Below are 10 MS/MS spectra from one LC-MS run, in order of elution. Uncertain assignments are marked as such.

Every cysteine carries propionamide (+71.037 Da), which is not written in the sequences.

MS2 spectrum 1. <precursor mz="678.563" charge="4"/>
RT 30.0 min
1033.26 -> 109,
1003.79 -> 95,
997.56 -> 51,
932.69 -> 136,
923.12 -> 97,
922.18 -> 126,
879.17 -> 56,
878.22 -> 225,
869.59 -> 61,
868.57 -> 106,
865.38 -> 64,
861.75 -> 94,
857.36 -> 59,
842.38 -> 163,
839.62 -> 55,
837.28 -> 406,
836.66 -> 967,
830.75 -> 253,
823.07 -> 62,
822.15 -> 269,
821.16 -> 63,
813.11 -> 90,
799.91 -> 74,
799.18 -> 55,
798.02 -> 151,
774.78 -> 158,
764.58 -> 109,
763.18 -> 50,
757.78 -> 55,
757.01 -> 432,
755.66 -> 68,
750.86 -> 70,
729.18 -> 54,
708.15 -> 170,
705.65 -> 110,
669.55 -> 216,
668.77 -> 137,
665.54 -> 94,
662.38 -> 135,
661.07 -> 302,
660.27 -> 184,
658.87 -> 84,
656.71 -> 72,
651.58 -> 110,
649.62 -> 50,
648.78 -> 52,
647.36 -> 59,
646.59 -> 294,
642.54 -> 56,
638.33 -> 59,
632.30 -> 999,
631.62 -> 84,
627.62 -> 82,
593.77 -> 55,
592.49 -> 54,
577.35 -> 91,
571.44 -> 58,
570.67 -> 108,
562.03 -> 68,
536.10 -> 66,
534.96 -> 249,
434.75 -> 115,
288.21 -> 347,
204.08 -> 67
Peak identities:
y2+ +GK: 204.08
y5+ +EED: 577.35
y7+ +YK: 868.57
y8+ +E: 997.56
y9++ +A: 534.96
y10++ +D: 592.49
y11++ +I: 648.78
y13++ +DI: 763.18
y15++ +DD: 878.22
y21+++: 757.01
y24+++ +GAK: 842.38
b13++: 593.77
b14++ +D: 651.58
b15++ +I: 708.15
b16++ +I: 764.58
b17++ +D: 822.15
b18++ +A: 857.36
b19++ +E: 922.18
b20++ +Y: 1003.79
b20+++: 669.55
b24+++: 836.66
b17-H2O++: 813.11
y7++ or b14+++: 434.75
y7+ isotope: 869.59
Possible sequences:
- ADGAKPSGSGKDDDIIDAEYKEEDGK picked at isotope +1 (confidence 0.99)

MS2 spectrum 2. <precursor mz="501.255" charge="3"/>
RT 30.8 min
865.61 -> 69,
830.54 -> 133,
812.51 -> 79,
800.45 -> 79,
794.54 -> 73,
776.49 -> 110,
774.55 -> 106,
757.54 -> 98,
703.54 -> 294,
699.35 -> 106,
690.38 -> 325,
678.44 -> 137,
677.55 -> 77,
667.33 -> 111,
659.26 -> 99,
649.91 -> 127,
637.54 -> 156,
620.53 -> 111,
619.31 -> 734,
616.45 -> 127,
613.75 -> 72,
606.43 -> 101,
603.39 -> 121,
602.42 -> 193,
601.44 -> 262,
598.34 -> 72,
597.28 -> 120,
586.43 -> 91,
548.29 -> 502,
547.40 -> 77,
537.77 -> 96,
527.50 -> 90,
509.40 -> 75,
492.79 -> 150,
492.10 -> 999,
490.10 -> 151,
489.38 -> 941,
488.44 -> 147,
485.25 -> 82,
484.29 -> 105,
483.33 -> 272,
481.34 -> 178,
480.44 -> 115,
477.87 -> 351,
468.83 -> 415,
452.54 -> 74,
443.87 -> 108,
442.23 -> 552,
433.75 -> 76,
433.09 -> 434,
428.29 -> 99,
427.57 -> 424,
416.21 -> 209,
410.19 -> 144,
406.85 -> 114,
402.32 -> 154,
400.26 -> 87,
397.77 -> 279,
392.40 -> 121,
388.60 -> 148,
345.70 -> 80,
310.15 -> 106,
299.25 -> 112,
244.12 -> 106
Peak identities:
y4+: 433.09
y5+ +N[+0.9840]: 548.29
y6+ +A: 619.31
y7+ +A: 690.38
y7++: 345.70
y8++ +I: 402.32
y10++ +AT: 488.44
y11++ +V: 537.77
y13++ +AQ: 637.54
b4+: 428.29
b7+ +VAT: 699.35
b8+ +I: 812.51
b8++: 406.85
b9++ +A: 442.23
b10++ +A: 477.87
y4-NH3+: 416.21
b4-H2O+: 410.19
b5-H2O+: 509.40
b8-H2O+: 794.54
b9-H2O+: 865.61
b10-H2O++: 468.83
Possible sequences:
- EVAQVATIAAN[+0.9840]GDNK (confidence 0.95)

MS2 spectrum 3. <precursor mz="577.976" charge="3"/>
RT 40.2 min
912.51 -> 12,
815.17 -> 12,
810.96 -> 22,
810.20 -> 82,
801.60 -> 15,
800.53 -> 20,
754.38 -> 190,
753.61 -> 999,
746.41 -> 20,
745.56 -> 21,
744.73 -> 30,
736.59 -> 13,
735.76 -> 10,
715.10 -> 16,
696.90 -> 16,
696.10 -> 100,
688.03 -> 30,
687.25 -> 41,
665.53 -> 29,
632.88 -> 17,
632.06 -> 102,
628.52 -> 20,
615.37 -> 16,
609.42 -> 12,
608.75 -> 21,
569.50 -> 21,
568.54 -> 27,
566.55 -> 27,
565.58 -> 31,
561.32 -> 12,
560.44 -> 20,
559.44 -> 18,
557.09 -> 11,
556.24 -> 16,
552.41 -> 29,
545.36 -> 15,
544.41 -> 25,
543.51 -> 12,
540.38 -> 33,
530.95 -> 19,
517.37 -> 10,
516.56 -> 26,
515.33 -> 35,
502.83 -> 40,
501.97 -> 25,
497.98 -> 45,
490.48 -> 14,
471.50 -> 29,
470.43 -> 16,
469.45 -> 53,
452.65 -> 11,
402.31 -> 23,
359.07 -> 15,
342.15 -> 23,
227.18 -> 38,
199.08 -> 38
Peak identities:
y3+ +VQR: 402.31
y4+ +L: 515.33
b11++: 608.75
b12++ +L: 665.53
Possible sequences:
- GLDKVDEQM[+15.9949]ALLVQR picked at isotope +1 (confidence 0.55)

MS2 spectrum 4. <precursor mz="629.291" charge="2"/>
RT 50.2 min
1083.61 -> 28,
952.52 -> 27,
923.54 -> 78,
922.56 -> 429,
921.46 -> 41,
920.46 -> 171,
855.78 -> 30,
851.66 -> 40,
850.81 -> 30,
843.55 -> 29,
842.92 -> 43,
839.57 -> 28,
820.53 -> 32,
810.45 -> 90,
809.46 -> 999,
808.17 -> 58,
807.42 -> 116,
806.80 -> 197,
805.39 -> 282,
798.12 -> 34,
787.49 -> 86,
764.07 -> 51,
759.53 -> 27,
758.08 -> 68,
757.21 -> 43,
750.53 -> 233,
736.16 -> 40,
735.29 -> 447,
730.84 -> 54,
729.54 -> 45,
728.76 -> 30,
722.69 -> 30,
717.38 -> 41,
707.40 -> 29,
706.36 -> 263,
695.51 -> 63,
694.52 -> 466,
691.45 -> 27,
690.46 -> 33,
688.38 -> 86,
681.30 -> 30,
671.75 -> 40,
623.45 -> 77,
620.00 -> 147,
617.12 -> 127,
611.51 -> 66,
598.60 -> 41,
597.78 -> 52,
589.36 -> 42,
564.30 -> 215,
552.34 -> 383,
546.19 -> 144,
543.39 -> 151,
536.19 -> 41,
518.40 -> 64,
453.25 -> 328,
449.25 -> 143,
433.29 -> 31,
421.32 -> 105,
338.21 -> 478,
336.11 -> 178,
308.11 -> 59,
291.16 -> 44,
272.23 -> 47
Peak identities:
y2+ +YR: 338.21
y3+ +D: 453.25
y4+ +V: 552.34
y5+ +A: 623.45
y6+ +A: 694.52
y7+ +D: 809.46
y8+ +L: 922.56
y9++ +Y: 543.39
b3+ +N[+0.9840]GY: 336.11
b4+ +L: 449.25
b5+ +D: 564.30
b7+ +AA: 706.36
b8+ +V: 805.39
b9+ +D: 920.46
b10+ +Y: 1083.61
b5-H2O+: 546.19
b7-H2O+: 688.38
b8-H2O+: 787.49
a3+: 308.11
a4+: 421.32
y6+ isotope: 695.51
b7+ isotope: 707.40
y7+ isotope: 810.45
b9+ isotope: 921.46
y8+ isotope: 923.54
Possible sequences:
- N[+0.9840]GYLDAAVDYR (confidence 0.99)

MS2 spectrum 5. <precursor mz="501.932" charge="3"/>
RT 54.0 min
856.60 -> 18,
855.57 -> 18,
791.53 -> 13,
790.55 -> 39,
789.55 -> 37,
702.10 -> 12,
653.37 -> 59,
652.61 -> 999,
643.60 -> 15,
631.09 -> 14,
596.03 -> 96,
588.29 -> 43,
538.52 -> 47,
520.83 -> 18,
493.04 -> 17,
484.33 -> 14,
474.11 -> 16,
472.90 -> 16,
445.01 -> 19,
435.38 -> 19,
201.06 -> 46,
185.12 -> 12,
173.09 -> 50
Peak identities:
y10++: 538.52
y11++ +D: 596.03
y12++ +L: 652.61
b2+ +TV: 201.06
Possible sequences:
- TVLDMN[+0.9840]GADKLLGR (confidence 0.80)

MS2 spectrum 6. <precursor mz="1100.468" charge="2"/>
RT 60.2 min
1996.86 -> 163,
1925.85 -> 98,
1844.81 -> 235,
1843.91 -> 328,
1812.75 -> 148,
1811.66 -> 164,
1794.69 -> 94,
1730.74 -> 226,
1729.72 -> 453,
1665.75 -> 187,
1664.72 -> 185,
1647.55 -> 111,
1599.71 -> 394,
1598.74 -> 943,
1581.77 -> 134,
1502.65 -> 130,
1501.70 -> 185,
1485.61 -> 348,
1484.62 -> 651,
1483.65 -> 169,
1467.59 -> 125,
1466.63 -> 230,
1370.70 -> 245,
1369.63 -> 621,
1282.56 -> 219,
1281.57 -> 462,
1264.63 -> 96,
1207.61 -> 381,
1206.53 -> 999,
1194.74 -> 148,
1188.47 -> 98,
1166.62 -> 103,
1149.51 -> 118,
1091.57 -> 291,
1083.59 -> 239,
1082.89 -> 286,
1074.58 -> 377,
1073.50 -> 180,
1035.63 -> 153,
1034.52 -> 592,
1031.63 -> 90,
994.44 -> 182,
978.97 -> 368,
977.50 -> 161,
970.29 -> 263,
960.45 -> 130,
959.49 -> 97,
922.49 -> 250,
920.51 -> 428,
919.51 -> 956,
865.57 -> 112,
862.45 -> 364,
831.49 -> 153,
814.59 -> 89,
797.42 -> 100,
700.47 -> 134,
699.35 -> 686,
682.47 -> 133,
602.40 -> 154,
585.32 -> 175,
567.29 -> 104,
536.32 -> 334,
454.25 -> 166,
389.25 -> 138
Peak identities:
y4+: 389.25
y5+ +F: 536.32
y6+ +Y: 699.35
y7+ +Y: 862.45
y8+ +G: 919.51
y9+ +N[+0.9840]: 1034.52
y11+ +DG: 1206.53
y12+ +Y: 1369.63
y13+ +D: 1484.62
y14+ +N: 1598.74
y15+ +M: 1729.72
y15++: 865.57
y16+ +N: 1843.91
y16++: 922.49
y17++ +L: 978.97
b6+: 602.40
b8+ +ND: 831.49
b9+ +Y: 994.44
b11+ +DG: 1166.62
b12+ +N[+0.9840]: 1281.57
b14+ +GY: 1501.70
b15+ +Y: 1664.72
b16+ +F: 1811.66
b17+ +N: 1925.85
b18+ +A: 1996.86
y6-NH3+: 682.47
y10-H2O+: 1073.50
y11-H2O+: 1188.47
y13-H2O+: 1466.63
b5-NH3+: 454.25
b6-NH3+: 585.32
b9-NH3+: 977.50
b11-NH3+: 1149.51
b12-NH3+: 1264.63
b14-H2O+: 1483.65
b16-NH3+: 1794.69
y6+ isotope: 700.47
y8+ isotope: 920.51
y9+ isotope: 1035.63
y11+ isotope: 1207.61
b12+ isotope: 1282.56
y12+ isotope: 1370.70
y13+ isotope: 1485.61
b14+ isotope: 1502.65
y14+ isotope: 1599.71
b15+ isotope: 1665.75
y15+ isotope: 1730.74
b16+ isotope: 1812.75
y16+ isotope: 1844.81
Possible sequences:
- SGVLNMNDYDGN[+0.9840]GYYFNAGK (confidence 0.99)

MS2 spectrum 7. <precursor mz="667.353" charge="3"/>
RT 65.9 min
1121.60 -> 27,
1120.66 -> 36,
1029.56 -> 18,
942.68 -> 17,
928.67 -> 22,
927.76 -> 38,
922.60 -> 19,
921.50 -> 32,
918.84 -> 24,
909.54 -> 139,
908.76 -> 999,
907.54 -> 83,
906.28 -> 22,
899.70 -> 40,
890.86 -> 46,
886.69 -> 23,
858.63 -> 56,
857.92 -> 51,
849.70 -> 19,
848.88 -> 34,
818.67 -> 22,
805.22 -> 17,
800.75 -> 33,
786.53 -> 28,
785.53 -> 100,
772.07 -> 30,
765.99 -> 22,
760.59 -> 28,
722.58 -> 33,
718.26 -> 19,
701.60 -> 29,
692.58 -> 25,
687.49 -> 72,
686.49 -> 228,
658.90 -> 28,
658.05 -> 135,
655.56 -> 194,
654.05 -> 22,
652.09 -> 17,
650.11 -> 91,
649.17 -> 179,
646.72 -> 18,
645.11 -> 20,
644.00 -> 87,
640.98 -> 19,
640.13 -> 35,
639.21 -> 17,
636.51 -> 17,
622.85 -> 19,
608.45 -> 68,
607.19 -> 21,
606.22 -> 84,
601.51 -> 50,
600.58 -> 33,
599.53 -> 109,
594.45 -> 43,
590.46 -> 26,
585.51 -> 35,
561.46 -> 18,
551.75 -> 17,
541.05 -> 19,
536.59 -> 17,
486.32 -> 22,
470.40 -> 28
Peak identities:
y4+: 470.40
y5+ +E: 599.53
y6+ +S: 686.49
y7+ +V: 785.53
y11++: 654.05
y12++ +H: 722.58
y13++ +V: 772.07
y16++ +TN[+0.9840]G: 908.76
y16+++: 606.22
y17+++ +I: 644.00
b11++: 608.45
b12++ +V: 658.05
b13++ +S: 701.60
b14++ +E: 765.99
b17++ +PIL: 927.76
b12-H2O++: 649.17
y5+ isotope: 600.58
y6+ isotope: 687.49
y7+ isotope: 786.53
Possible sequences:
- AITN[+0.9840]GVHFSTWVSEPILK (confidence 0.90)

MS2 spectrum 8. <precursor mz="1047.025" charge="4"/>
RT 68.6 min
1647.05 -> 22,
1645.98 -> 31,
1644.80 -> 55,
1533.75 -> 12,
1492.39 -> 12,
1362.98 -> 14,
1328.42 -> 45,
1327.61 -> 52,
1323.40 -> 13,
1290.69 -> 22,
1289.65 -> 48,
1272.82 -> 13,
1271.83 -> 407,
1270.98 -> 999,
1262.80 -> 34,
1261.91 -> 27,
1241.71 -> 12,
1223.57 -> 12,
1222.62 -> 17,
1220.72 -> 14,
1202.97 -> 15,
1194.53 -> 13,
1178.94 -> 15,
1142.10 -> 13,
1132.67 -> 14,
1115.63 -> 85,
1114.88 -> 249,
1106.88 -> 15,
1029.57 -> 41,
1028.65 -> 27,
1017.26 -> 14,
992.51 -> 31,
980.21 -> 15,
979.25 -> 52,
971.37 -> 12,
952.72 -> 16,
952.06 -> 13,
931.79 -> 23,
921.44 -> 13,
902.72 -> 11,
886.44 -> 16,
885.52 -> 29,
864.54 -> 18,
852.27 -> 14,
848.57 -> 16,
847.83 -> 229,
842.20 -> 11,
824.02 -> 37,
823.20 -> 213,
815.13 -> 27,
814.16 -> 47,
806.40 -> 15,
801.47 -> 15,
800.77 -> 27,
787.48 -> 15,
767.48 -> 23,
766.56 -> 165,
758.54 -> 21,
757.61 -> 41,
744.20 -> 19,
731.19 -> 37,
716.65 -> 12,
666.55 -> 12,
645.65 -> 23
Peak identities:
y11+: 1289.65
y21++: 1114.88
y24++ +PSQ: 1270.98
y24+++: 847.83
b13++: 766.56
b14+ +L: 1644.80
b14++: 823.20
y11+ isotope: 1290.69
Possible sequences:
- AM[+15.9949]FNDLRQPIEEALPSQPVEVTGLSGVPEAGDHFYVVR picked at isotope +1 (confidence 0.40)
- AM[+15.9949]FNDLRQPIEEALPSQ[+0.9840]PVEVTGLSGVPEAGDHFYVVR (confidence 0.10)

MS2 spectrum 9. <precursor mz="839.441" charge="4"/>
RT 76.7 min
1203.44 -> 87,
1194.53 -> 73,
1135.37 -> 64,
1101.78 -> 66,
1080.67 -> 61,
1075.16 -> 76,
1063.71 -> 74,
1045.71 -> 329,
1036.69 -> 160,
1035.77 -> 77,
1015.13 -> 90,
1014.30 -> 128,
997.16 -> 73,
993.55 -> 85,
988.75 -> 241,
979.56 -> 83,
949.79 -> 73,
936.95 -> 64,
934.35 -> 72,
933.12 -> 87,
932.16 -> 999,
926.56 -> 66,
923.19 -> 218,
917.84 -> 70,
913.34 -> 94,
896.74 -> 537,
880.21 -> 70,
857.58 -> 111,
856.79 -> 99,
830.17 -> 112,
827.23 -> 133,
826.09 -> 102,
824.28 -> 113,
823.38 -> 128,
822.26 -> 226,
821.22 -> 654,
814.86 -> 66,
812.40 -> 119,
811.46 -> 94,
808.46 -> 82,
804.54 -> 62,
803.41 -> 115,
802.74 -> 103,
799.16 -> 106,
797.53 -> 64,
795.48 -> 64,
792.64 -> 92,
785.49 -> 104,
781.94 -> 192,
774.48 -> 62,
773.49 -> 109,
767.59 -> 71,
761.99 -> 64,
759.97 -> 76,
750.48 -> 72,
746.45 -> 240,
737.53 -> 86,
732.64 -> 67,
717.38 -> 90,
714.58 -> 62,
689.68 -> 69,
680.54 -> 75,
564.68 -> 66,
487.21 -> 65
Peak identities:
y13++: 761.99
y14++ +A: 797.53
y16++ +TP: 896.74
y17++ +A: 932.16
y18++ +L: 988.75
y19++ +N: 1045.71
y22++ +SDL: 1203.44
y22+++: 802.74
b14++: 746.45
b15++ +A: 781.94
y17-H2O++: 923.19
b10+ or y19-H2O++: 1036.69
Possible sequences:
- KDDATAAYLSDLNLATPALEDIVHQMIGLVR picked at isotope +1 (confidence 0.90)

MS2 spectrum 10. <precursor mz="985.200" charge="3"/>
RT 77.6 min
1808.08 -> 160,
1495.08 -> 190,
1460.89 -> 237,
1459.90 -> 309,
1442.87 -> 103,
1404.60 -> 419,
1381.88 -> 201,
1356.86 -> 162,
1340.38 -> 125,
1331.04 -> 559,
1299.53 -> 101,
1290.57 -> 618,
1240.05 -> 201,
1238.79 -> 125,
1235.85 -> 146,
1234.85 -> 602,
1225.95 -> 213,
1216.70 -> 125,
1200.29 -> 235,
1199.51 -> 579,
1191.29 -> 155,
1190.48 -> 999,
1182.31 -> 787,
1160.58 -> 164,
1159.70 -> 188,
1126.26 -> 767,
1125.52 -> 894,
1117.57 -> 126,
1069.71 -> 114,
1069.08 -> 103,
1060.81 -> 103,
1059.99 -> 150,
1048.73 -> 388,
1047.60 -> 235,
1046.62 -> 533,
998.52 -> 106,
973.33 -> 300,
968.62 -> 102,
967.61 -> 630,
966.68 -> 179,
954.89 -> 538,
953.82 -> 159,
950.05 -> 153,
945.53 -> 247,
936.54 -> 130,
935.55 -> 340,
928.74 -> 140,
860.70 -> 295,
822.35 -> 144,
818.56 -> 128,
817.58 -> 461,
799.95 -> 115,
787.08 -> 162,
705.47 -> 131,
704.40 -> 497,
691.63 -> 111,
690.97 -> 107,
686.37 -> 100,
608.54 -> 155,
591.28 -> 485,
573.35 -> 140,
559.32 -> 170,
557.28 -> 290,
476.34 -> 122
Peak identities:
y4+: 476.34
y5+ +D: 591.28
y6+ +L: 704.40
y7+ +I: 817.58
y8+ +Q: 945.53
y9+ +T: 1046.62
y10+ +L: 1159.70
y13+ +GDQ: 1459.90
y14++ +L: 787.08
y15++ +F: 860.70
y17++ +SV: 953.82
y22++: 1199.51
y24++ +EA: 1299.53
y25++ +N[+0.9840]: 1356.86
b6+: 557.28
b9+ +PPA: 822.35
b10+ +I: 935.55
b11+ +I: 1048.73
b14+ +SVF: 1381.88
b14++: 691.63
b19++: 954.89
b21++ +TQ: 1069.08
b22++ +I: 1125.52
b23++ +L: 1182.31
b24++ +D: 1240.05
b25++ +T: 1290.57
b27++ +VE: 1404.60
y5-H2O+: 573.35
y6-H2O+: 686.37
y13-NH3+: 1442.87
y23-H2O++: 1225.95
b12-H2O+: 1117.57
b13-H2O+: 1216.70
b26-H2O++: 1331.04
y23++ or b13+: 1234.85
y6+ isotope: 705.47
y7+ isotope: 818.56
b10+ isotope: 936.54
y9+ isotope: 1047.60
y10+ isotope: 1160.58
y13+ isotope: 1460.89
Possible sequences:
- LGAN[+0.9840]EAPPAIISVFLGDQLTQILDTVEK (confidence 0.90)

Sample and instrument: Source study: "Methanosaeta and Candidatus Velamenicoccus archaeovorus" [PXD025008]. Recorded for this sample: run type: fraction series; organism: Methanosaeta and Candidatus Velamenicoccus archaeovorus (enrichment culture); material: cells; medium: methanogenic medium with limonene as carbon source; extract: 10 000 S pellet (10kS cells); fraction: gel slice 04. The protease used was trypsin. Spectra were acquired by CID fragmentation; the instrument was LTQ Orbitrap Velos. Low-resolution MS/MS; allow 0.5 m/z on fragment masses.